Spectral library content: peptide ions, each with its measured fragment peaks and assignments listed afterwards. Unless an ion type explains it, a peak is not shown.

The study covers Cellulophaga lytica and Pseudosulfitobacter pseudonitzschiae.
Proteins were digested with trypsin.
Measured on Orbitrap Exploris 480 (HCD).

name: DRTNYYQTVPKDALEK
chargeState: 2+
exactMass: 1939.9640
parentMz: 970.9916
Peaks
MZ 129.103 INT 4 y1-H2O
MZ 226.156 INT 3 int PK
MZ 258.148 INT 4 y2-H2O
MZ 276.155 INT 7 y2
MZ 389.238 INT 8 y3
MZ 412.223 INT 5 int PKDA
MZ 460.277 INT 24 y4
MZ 525.303 INT 24 int PKDAL
MZ 575.306 INT 13 y5
MZ 650.294 INT 5 b5
MZ 654.346 INT 34 int PKDALE
MZ 741.350 INT 10 b12++
MZ 776.874 INT 9 b13++
MZ 782.448 INT 5 y7-H2O
MZ 800.452 INT 65 y7
MZ 813.349 INT 7 b6
MZ 833.418 INT 6 b14++
MZ 897.941 INT 13 b15++
MZ 899.528 INT 4 y8
MZ 913.474 INT 23 y15++
MZ 941.413 INT 9 b7
MZ 961.985 INT 37 p-H2O++
MZ 1000.582 INT 4 y9
MZ 1042.458 INT 11 b8
MZ 1113.535 INT 25 a9
MZ 1123.519 INT 4 b9-H2O
MZ 1141.528 INT 100 b9
MZ 1366.678 INT 10 b11
MZ 1481.708 INT 17 b12
Conf.: near certain